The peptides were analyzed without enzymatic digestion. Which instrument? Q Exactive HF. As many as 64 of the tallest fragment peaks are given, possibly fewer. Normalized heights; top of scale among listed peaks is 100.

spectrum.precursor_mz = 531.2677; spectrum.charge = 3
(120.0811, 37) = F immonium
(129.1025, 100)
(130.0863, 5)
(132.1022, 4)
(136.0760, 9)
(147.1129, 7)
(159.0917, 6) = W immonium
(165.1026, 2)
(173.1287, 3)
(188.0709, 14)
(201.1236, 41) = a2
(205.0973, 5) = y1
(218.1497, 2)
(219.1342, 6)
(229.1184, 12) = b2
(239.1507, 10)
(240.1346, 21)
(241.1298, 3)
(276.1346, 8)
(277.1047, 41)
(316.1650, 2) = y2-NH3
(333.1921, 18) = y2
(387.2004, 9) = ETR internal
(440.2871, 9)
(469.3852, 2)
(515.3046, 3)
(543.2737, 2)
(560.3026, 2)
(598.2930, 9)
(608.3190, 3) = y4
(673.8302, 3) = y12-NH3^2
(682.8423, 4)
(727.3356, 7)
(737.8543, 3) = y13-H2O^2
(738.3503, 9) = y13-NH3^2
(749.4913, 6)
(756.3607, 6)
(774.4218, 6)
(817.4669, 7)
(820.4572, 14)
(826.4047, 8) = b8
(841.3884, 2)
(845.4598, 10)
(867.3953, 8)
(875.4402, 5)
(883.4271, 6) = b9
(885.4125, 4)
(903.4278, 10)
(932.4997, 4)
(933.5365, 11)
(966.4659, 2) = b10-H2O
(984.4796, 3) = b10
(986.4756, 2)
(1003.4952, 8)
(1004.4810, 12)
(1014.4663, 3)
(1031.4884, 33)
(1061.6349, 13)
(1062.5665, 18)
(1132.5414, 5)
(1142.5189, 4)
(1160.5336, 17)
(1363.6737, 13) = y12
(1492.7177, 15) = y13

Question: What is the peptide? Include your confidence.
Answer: VETRPAGDGTFQKW (0.99)

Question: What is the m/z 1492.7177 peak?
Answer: Peak m/z 1492.7177 -> y13: the last 13 residues (ETRPAGDGTFQKW), charge 1+.

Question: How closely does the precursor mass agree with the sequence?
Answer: Error in ppm: +1.4 (calculated m/z 531.2670).

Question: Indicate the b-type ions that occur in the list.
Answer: b2, b8, b9 and b10.